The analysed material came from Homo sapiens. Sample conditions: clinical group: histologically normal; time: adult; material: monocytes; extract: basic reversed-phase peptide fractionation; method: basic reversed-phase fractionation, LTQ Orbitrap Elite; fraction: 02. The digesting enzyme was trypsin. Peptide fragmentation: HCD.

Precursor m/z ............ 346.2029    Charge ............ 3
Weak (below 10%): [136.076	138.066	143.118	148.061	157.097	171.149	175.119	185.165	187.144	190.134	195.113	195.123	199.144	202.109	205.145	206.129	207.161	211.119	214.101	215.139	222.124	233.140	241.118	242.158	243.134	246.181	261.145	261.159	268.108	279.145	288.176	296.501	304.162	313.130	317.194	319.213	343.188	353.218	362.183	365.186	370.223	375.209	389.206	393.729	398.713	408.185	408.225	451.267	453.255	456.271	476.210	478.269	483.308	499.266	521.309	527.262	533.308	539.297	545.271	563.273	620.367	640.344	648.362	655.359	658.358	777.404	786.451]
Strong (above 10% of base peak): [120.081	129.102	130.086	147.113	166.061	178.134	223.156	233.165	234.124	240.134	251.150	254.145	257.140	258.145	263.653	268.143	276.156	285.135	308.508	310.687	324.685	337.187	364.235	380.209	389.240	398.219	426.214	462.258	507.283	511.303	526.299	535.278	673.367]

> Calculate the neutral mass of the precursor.
Applying (m/z − 1.00728) × 3 yields 1035.587 Da.

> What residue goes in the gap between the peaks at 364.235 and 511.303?
They sit 147.068 apart, and that matches phenylalanine (F) (residue mass 147.068).

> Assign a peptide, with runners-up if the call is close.
LHIFHIEK - very high, 99%

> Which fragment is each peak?
- 120.08: imm. F
- 129.10: y(1)-H2O
- 130.09: y(1)-NH3
- 147.11: y(1)
- 195.12: y(3)++
- 215.14: internal-IE-CO
- 223.16: a(2)
- 233.14: b(2)-H2O
- 233.17: internal-IF-CO
- 243.13: internal-IE
- 251.15: b(2)
- 257.14: internal-FH-CO
- 258.15: y(2)-H2O
- 261.16: internal-IF
- 263.65: y(4)++
- 276.16: y(2)
- 285.14: internal-FH
- 308.51: y(7)+++
- 324.69: b(5)++
- 337.19: y(5)++
- 364.24: b(3)
- 389.24: y(3)
- 393.73: y(6)++
- 398.22: internal-HIF
- 453.26: y(7)-H2O++
- 462.26: y(7)++
- 483.31: a(4)
- 511.30: b(4)
- 526.30: y(4)
- 527.26: internal-FHIE
- 535.28: internal-HIFH
- 620.37: a(5)
- 648.36: b(5)
- 655.36: y(5)-H2O
- 673.37: y(5)
- 786.45: y(6)